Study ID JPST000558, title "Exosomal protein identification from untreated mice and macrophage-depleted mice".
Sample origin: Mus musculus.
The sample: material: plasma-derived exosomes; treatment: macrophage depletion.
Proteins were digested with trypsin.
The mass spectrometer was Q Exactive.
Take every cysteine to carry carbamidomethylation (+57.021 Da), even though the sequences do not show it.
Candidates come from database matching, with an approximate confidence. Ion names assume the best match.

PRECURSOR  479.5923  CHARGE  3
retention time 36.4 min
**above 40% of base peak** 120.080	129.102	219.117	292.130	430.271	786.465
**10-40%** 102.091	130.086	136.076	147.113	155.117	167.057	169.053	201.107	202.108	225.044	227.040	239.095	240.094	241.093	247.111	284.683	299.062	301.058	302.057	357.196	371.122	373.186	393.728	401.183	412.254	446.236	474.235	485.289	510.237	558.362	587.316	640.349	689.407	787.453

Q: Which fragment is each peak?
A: 786.465 -> y7, 120.080 -> imm(F), 430.271 -> y4, 219.117 -> a2, 129.102 -> y1-H2O, 292.130 -> int(SGF), 393.728 -> y7++, 474.235 -> b5-CH4SO, 558.362 -> y5, 147.113 -> y1, 640.349 -> int(PMKPSV), 247.111 -> b2, 689.407 -> y6, 357.196 -> int(PMK), 587.316 -> y11-NH3++, 412.254 -> y4-H2O, 130.086 -> y1-NH3

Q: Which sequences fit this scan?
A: M(ox)VSGFIPMKPSVK
Est. probability: 99%

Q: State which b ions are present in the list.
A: b2.